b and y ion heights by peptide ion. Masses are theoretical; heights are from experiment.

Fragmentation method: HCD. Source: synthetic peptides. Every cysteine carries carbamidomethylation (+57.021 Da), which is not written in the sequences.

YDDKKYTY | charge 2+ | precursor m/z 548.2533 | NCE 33
  182.081,100 y1
  466.722,88 y7^2+
  932.436,83 y7
  409.208,63 y6^2+
  283.129,58 y2
  650.314,58 b5
  817.409,57 y6
  279.098,48 b2
  574.287,41 y4
  813.378,39 b6
  914.425,35 b7
  457.716,31 b7^2+
  702.382,30 y5
  351.695,19 y5^2+
  394.124,19 b3
  522.219,13 b4
  407.193,6 b6^2+

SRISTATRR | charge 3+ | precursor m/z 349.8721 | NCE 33
  175.119,100 y1
  402.738,49 y7^2+
  346.196,32 y6^2+
  244.140,27 b2
  444.257,26 b4
  545.304,19 b5
  357.224,12 b3
  302.680,9 y5^2+
  616.341,8 b6
  432.268,7 y3
  691.385,5 y6
  216.638,4 y3^2+
  222.632,4 b4^2+
  717.389,4 b7

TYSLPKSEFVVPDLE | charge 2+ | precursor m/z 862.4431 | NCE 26
  473.224,100 y4
  1251.662,40 b11
  261.145,10 y2
  1152.594,10 b10
  572.293,9 y5
  265.118,3 b2
  576.800,3 b10^2+
  1053.525,3 b9
  1259.652,3 y11
  148.060,2 y1
  352.150,2 b3
  376.171,2 y3
  626.335,2 b11^2+
  1463.742,2 b13
  562.287,1 b5
  906.457,1 b8